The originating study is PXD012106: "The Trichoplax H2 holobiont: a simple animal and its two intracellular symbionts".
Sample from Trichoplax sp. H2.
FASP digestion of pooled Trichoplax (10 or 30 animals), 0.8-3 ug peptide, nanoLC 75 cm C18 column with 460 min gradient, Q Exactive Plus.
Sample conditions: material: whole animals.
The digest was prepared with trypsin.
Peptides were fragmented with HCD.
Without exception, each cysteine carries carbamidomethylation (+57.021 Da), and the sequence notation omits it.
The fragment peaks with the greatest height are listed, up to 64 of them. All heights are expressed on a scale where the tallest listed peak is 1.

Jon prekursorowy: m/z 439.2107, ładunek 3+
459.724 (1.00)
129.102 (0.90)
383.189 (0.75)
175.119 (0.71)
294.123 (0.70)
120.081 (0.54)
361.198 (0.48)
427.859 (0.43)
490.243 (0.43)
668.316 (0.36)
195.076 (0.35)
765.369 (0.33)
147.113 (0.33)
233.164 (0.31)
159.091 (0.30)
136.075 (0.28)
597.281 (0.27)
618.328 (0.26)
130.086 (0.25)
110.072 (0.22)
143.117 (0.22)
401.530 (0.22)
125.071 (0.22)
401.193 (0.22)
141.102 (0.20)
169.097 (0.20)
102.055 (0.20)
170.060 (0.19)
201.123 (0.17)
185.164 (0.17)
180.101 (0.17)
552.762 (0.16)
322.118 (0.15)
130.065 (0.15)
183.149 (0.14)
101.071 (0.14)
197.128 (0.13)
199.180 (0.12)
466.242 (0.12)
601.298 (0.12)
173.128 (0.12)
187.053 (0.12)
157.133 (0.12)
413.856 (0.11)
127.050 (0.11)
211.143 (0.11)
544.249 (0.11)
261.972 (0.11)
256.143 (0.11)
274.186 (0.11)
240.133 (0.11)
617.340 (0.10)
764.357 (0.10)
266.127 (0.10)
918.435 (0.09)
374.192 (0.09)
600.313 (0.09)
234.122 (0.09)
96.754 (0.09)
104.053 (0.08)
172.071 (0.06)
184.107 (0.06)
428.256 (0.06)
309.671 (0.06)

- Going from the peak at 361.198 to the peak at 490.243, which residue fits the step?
  The spacing comes out at 129.045. That corresponds to glutamate (E), residue mass 129.043.

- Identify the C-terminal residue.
  Arginine, symbol R.

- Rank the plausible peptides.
  NPWGNEKEWR
Confidence: 99%

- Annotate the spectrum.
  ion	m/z
imm. E	102.055
imm. W	159.091
y1+	175.119
a2+	184.107
b2-NH3+	195.076
y4++	309.671
y2+	361.198
y5++	374.192
y9+++	401.193
y9+++ 13C	401.530
y7++	459.724
y3+	490.243
y8-NH3++	544.249
y8++	552.762
y7+	918.435